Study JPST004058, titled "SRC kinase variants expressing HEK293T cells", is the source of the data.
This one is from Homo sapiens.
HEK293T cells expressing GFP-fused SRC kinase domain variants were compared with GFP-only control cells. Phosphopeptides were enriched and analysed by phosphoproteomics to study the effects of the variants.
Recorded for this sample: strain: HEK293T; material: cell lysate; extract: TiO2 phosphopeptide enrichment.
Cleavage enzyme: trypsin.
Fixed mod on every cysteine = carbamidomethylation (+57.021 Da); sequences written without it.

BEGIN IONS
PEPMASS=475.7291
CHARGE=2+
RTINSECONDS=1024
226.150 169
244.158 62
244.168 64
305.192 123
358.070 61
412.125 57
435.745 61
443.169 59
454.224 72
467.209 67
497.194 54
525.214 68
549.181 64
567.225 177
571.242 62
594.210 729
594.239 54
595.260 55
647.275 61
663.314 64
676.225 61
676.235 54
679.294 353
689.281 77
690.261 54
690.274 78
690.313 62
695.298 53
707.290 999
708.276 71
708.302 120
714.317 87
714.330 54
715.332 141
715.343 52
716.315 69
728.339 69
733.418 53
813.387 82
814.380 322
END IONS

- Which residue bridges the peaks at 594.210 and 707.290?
  A residue mass of 113.084, that of leucine or isoleucine (L/I), matches the observed gap of 113.080.

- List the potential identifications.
  HVY(ph)NLPK [95%]

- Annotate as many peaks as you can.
  - 707.290: b5
- 594.210: b4
- 679.294: a5
- 714.317: y5
- 813.387: y6
- 689.281: b5-H2O
- 467.209: p-NH3 2+
- 244.168: y2
- 690.261: b5-NH3

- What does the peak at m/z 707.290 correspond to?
  m/z 707.290: b5, the first 5 residues (HVYNL), charge 1+.

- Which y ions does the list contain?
  y2, y5 and y6.

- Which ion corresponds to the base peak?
  Identity of m/z 707.290: b5 - the first 5 residues (HVYNL), charge 1+.

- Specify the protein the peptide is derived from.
  Transmembrane protein 209 (TMEM209, Q96SK2), residues 513 to 519.